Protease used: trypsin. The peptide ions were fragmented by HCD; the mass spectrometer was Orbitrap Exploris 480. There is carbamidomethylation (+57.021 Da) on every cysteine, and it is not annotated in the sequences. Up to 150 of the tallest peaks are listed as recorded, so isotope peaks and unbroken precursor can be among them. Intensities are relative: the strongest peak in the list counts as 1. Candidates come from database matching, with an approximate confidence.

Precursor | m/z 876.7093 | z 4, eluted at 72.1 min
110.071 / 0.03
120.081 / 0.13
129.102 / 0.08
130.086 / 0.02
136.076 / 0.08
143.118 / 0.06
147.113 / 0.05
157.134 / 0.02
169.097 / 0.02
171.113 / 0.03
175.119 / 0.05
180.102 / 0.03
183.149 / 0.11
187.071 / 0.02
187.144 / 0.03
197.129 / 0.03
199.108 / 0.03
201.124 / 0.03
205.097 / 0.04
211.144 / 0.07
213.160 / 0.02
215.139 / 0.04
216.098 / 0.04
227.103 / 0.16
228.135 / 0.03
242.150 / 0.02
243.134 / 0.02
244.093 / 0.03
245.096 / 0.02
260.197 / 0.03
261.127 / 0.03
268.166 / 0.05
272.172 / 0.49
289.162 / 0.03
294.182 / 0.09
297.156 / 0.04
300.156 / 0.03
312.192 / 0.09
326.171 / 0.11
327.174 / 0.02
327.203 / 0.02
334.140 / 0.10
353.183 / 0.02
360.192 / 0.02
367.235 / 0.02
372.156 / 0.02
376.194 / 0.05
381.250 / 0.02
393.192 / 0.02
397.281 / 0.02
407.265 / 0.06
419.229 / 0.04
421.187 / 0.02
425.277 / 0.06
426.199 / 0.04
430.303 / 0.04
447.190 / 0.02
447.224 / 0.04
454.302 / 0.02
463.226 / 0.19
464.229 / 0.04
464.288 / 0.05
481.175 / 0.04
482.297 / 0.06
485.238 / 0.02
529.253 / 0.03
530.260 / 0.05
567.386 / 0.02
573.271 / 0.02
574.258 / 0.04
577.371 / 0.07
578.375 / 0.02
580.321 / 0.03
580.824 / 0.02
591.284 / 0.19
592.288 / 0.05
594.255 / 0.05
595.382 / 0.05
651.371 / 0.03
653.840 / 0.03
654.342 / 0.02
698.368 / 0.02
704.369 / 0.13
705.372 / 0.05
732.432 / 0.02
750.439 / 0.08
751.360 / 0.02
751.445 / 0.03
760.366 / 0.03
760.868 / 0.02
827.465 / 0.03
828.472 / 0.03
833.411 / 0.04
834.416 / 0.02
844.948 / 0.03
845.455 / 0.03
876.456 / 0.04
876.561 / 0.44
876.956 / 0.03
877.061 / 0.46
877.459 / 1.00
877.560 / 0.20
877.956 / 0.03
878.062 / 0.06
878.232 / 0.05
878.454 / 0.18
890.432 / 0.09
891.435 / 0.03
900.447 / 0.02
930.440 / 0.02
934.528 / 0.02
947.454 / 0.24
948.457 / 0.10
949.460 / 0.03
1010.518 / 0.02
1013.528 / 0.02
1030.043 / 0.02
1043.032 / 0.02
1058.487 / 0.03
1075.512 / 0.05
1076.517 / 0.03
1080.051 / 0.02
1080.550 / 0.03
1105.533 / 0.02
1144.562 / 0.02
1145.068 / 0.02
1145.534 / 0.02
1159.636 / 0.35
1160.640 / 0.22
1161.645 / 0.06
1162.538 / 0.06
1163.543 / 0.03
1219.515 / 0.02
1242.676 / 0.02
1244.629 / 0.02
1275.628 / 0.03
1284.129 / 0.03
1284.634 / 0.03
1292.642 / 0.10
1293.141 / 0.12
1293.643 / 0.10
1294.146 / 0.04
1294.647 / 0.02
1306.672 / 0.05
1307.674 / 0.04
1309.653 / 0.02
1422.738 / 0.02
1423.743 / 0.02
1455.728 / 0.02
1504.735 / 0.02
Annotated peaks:
y1: 175.12
y3: 289.16
y4: 376.19
y5: 463.23
y6: 591.28
y7: 704.37
y8: 833.41
y9: 890.43
y10: 947.45
y11: 1075.51
y12: 1162.54
y13: 1275.63
y16: 1504.74
y22++: 1080.05
y23++: 1144.56
y26++: 1292.64
b2: 171.11
b3: 268.17
b4: 381.25
b5: 482.30
b6: 595.38
y6-H2O: 573.27
y6-NH3: 574.26
y11-NH3: 1058.49
y11-H2O++: 529.25
y26-NH3++: 1284.13
b5-H2O: 464.29
b6-H2O: 577.37
a2: 143.12
a5: 454.30
a6: 567.39
int GGE: 244.09
int PIT-H2O: 294.18
int PAQ: 297.16
int GEL: 300.16
int PIT: 312.19
int PEV: 326.17
int IPIT: 425.28
int PAQE: 426.20
int PITLPE: 651.37
H immonium: 110.07
F immonium: 120.08
int PEV isotope: 327.17
y5 isotope: 464.23
b6-H2O isotope: 578.38
y6 isotope: 592.29
y7 isotope: 705.37
y8 isotope: 834.42
y9 isotope: 891.44
y10 isotope: 948.46
y10 2nd isotope: 949.46
y11 isotope: 1076.52
y22++ isotope: 1080.55
y23++ isotope: 1145.07
y12 isotope: 1163.54
y26-NH3++ isotope: 1284.63
y26++ isotope: 1293.14
y26++ 2nd isotope: 1293.64
y26++ 3rd isotope: 1294.15
Leading candidate: GIPITLPEVPAQESVIFHAGTALSQGGELQSSGGR
Est. probability: 99%
Modified residues: none
Calculated mass: 3502.8056 Da
Precursor mass error: +0.7 ppm
Bonds covered: 21 of 34
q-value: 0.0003
Likely interfering peptide: FGEIM(ox)PQDEFIGLIK (2+), giving y1 147.11, b2 205.10, y2 260.20, b3 334.14, y4 430.30, b4 447.22, y8 934.53, y10 1159.64, y11 1306.67